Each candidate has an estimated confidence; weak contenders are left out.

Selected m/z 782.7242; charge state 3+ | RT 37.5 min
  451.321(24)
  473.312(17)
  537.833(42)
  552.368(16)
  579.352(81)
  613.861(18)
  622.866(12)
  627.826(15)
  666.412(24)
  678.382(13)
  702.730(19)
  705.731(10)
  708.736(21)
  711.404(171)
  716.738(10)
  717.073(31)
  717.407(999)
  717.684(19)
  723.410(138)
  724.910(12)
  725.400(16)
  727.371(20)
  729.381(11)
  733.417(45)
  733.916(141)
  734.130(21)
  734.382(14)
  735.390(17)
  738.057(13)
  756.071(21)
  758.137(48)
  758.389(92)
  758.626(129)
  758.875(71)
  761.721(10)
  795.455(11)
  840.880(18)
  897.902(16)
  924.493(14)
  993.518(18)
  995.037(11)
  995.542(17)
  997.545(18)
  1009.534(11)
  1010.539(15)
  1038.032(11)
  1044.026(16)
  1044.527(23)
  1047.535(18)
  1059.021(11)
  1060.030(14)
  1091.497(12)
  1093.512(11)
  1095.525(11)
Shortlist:
#1 [TMTpro]-AK[TMTpro]HET[Phospho]S[Phospho]EENTK[TMTpro] (prob. 0.90)
Monoisotopic mass: 2345.1487 Da
Matched intensity: 12%
Bonds covered: 8 of 10
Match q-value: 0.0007
Protein: Eukaryotic translation initiation factor 3 subunit A (PF3D7_1212700, Q8I5S6)
Location: 1280-1290
Neutral mass: 2345.151 Da
Residues the ladder does not order: A1-H3
Fragment assignments: y1 = 451.321, y2 = 552.368, y3 = 666.412, y4 = 795.455, y5 = 924.493, y6 = 1091.497, b3++ = 473.312, b4++ = 537.833, b8++ = 840.880, b9++ = 897.902, y6-H3PO4 = 993.518, b5-H3PO4++ = 579.352, b7-H3PO4++ = 727.371

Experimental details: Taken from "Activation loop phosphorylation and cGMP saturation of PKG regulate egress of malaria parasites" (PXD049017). Sample origin: Plasmodium falciparum 3D7. Conditions of this sample: strain: 3D7; material: schizonts; treatment: compound 2 for 2 h then washout for 15 min; extract: phosphopeptides (SMOAC TiO2 and Fe-NTA), high pH reversed-phase fraction; tmt mix: PKG-GFP control, pkg T695A and pkg T695E lines (rapamycin treated), 3 biological x 2 technical replicates; fraction: 4. Digested with trypsin. Run on Orbitrap Eclipse, fragmented with CID.